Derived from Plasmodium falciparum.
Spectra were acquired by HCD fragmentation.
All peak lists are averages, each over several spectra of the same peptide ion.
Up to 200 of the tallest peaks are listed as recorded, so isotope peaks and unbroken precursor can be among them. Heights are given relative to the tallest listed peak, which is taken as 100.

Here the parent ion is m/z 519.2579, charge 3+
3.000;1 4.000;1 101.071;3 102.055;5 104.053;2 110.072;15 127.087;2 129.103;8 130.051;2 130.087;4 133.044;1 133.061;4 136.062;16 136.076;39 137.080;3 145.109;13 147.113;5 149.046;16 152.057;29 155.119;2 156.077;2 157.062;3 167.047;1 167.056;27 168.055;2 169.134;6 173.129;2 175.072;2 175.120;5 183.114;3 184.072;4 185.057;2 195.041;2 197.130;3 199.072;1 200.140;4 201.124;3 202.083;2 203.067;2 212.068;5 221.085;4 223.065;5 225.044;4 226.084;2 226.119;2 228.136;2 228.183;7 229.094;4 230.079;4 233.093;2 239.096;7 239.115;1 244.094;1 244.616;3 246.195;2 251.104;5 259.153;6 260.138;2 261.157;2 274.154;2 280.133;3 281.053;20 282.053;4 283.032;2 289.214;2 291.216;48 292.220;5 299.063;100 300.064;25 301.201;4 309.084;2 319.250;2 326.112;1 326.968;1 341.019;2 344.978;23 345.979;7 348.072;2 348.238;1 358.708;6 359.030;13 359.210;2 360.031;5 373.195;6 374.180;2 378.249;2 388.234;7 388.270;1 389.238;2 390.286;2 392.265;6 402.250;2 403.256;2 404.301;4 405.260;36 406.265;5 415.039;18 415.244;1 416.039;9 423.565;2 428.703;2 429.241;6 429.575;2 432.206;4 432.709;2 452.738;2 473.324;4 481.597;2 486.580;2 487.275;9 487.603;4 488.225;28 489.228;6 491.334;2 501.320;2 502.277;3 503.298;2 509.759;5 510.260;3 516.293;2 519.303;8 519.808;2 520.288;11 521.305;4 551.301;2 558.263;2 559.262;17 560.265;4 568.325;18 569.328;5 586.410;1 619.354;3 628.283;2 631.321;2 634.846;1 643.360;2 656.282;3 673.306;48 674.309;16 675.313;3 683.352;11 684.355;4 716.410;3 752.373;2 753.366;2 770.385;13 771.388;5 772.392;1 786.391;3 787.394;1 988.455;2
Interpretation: [iTRAQ4plex]-NNDANISDYNK[iTRAQ4plex]
Conf.: 0.99
Runners-up: none
PTMs: an iTRAQ 4-plex tag on the N-terminus and an iTRAQ 4-plex tag on K11; Theoretical neutral mass: 1554.7518 Da; Intensity explained: 37%; Backbone bonds with an ion: 10 of 10; Order not shown by the fragments: none
Assigned peaks: {"136.076": "immonium Y", "137.080": "immonium Y iso1", "145.109": "whole tag", "259.153": "b1", "291.216": "y1", "292.220": "y1 iso1", "373.195": "b2", "388.234": "y2-NH3", "389.238": "y2-NH3 iso1", "405.260": "y2", "406.265": "y2 iso1", "488.225": "b3", "489.228": "b3 iso1", "551.301": "y3-NH3", "559.262": "b4", "560.265": "b4 iso1", "568.325": "y3", "569.328": "y3 iso1", "656.282": "b5-NH3", "673.306": "b5", "674.309": "b5 iso1", "675.313": "b5 iso2", "683.352": "y4", "684.355": "y4 iso1", "752.373": "y5-H2O", "770.385": "y5", "771.388": "y5 iso1", "772.392": "y5 iso2", "786.391": "b6", "787.394": "b6 iso1", "988.455": "b8"}